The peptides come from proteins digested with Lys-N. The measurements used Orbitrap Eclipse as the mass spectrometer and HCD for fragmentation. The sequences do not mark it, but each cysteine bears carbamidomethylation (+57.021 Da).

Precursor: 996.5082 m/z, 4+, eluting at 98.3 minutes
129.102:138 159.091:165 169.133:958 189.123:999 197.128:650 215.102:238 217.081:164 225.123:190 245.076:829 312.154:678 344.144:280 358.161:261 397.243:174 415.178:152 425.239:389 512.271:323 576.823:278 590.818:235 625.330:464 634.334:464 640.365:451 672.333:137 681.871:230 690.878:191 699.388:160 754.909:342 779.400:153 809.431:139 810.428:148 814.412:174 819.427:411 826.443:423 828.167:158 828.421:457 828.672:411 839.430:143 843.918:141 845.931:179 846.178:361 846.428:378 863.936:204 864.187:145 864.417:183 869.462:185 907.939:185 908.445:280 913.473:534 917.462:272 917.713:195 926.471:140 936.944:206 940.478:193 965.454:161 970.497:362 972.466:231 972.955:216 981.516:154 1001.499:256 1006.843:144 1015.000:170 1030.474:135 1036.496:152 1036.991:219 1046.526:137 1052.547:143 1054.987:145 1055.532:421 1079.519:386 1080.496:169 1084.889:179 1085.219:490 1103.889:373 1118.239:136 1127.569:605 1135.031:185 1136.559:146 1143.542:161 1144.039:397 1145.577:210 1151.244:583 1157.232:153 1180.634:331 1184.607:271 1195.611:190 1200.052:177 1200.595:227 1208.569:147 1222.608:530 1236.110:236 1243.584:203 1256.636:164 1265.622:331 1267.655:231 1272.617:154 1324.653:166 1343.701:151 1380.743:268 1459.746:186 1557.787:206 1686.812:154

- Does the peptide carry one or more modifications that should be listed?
  Modifications to report: none.

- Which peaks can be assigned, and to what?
  y2 +LG = 189.123 | y10 = 965.454 | b2 +PV = 197.128 | b3 +D = 312.154 | b4 +L = 425.239 | b5 +S = 512.271 | b6 +K = 640.365 | b7 +W = 826.443 | b8 +S = 913.473 | b9 +G = 970.497 | b11 +PL = 1180.634 | b11^2 = 590.818 | b12 +S = 1267.655 | b12^2 = 634.334 | b13 +L = 1380.743 | b13^2 = 690.878 | b14^2 +Q = 754.909 | b15^2 +E = 819.427 | b17^2 +VD = 926.471 | b22^2 = 1236.110 | b27^3 = 1006.843 | b30^3 +YAG = 1103.889 | b31^3 +A = 1127.569 | b32^3 +A = 1151.244 | b34^3 +VD = 1222.608 | b35^3 +E = 1265.622 | y4-H2O = 415.178 | b12-H2O^2 = 625.330 | b13-H2O^2 = 681.871 | b15-H2O^2 = 810.428 | b17-H2O^2 = 917.462 | a2 = 169.133 | a4 = 397.243 | internal VD = 215.102 | internal DE-CO = 217.081 | internal DE = 245.076 | internal EVD = 344.144 | internal DEL = 358.161 | Imm-W = 159.091

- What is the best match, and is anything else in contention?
  - PVDLSKWSGPLSLQEVDEQPQHPLHVTYAGAAVDELG: 0.90

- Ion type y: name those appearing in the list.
  y2 and y10.

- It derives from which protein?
  Phosphatidylethanolamine-binding protein 1 (PEBP1, P30086), residues 2 to 38.